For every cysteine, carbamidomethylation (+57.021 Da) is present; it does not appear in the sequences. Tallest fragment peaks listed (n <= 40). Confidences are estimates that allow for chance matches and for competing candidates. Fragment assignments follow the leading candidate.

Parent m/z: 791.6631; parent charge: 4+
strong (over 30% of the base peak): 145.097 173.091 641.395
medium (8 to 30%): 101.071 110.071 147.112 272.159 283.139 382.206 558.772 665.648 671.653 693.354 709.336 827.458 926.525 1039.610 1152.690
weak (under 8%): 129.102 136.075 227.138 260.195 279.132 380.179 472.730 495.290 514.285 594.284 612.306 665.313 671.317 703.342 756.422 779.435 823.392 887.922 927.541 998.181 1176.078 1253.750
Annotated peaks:
101.071	immonium Q
110.071	immonium H
129.102	y1-H2O
145.097	a2
147.112	y1
173.091	b2
260.195	y2
272.159	b3
283.139	int(PGQ)
382.206	int(PGQV)
495.290	int(PGQVI)
558.772	b10++
641.395	y6
671.317	b18+++
671.653	b18+++ isotope
709.336	b13++
756.422	y7
823.392	b15++
827.458	y8
926.525	y9
1039.610	y10
1152.690	y11
1253.750	y12
Potential peptides: {"TAVIDHINHDVSDLDQHTLIVADPGQVIK": 0.99}
Modified residues: none; Formula: C138H223N39O46; Theoretical neutral mass: 3162.6309 Da; Precursor error: -2.4 ppm; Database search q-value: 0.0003; From protein: Dolichyl-diphosphooligosaccharide--protein glycosyltransferase 48 kDa subunit (LOC116293889, A0A6P8HLG9); Protein positions: 137-165; Measured neutral mass: 3162.623 Da

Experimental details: Derived from Actinia fragacea. Conditions of this sample: extract: SDT buffer protein extract, trypsin digest. Digestion was done with trypsin. What were the spectra measured on? Q Exactive HF.